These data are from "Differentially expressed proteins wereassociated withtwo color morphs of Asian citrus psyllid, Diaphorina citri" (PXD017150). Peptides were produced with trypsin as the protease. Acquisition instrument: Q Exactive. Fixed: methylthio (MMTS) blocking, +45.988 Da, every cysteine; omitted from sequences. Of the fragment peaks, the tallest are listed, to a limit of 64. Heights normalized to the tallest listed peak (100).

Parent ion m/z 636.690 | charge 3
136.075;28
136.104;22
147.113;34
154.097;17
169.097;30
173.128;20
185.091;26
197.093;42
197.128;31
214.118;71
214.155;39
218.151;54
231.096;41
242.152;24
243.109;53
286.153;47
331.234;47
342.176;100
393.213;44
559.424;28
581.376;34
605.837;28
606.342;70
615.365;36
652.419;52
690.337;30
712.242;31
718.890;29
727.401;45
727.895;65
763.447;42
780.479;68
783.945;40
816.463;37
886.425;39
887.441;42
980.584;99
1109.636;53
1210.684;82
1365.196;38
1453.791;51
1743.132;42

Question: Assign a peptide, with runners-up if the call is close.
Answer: VNQIGSVTESIQAHLLAK 0.99

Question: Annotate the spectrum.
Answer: y1 147.113; b2-NH3 197.093; b2 214.118; int(QI-CO) 214.155; y2 218.151; int(TE) 231.096; int(QI) 242.152; int(NQ) 243.109; y3 331.234; b3 342.176; y5 581.376; y11(2+) 605.837; y6 652.419; y14-NH3(2+) 718.890; y14(2+) 727.401; y7-NH3 763.447; y7 780.479; y15(2+) 783.945; y9 980.584; y10 1109.636; y11 1210.684; y14 1453.791

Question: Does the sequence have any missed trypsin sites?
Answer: No, none.

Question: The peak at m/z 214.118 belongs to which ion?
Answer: At m/z 214.118 the ion is b2, which denotes the first 2 residues (VN), charge 1+.